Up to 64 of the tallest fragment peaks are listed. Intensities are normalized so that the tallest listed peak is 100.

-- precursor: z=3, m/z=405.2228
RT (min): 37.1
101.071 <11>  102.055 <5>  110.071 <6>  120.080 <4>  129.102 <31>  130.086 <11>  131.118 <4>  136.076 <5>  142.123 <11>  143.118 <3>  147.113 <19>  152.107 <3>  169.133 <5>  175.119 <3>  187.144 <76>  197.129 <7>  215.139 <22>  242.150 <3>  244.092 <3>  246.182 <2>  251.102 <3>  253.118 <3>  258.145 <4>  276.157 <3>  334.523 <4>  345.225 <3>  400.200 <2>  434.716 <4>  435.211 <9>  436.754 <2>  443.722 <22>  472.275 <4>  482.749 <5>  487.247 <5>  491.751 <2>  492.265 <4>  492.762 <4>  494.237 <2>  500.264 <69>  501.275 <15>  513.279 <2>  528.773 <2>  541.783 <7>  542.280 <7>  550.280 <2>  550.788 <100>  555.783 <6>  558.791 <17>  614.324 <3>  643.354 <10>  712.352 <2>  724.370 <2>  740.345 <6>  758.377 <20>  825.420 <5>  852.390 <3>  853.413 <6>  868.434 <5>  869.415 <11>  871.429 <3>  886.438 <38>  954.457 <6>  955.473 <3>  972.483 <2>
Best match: ITLQDRPNEK
Confidence: 99%
Mods: none
Formula: C51H88N16O18
Calculated mass: 1212.6463 Da
Cleavages seen: 8 of 9
Ions assigned:
- 101.07: imm(Q)
- 102.06: imm(E)
- 129.10: y1-H2O
- 130.09: y1-NH3
- 147.11: y1
- 187.14: a2
- 197.13: b2-H2O
- 215.14: b2
- 242.15: int. LQ
- 244.09: int. QD
- 258.15: y2-H2O
- 276.16: y2
- 434.72: y7-H2O++
- 435.21: y7-NH3++
- 443.72: y7++
- 487.25: y4
- 491.75: y8-NH3++
- 500.26: y8++
- 513.28: int. LQDR
- 541.78: y9-H2O++
- 542.28: y9-NH3++
- 550.79: y9++
- 643.35: y5
- 758.38: y6
- 868.43: y7-H2O
- 869.42: y7-NH3
- 886.44: y7

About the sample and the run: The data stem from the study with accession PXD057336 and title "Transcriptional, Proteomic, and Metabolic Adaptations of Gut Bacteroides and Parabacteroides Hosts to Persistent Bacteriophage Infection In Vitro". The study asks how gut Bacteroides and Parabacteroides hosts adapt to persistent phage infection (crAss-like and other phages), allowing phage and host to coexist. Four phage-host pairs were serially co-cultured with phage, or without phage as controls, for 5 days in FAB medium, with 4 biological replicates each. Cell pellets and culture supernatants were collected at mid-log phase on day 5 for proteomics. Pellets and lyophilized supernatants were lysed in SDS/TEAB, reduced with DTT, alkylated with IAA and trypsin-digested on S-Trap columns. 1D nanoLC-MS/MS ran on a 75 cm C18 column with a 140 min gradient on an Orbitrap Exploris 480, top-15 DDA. The digesting enzyme was trypsin. Peptides were fragmented with HCD and the spectra were recorded on Orbitrap Exploris 480.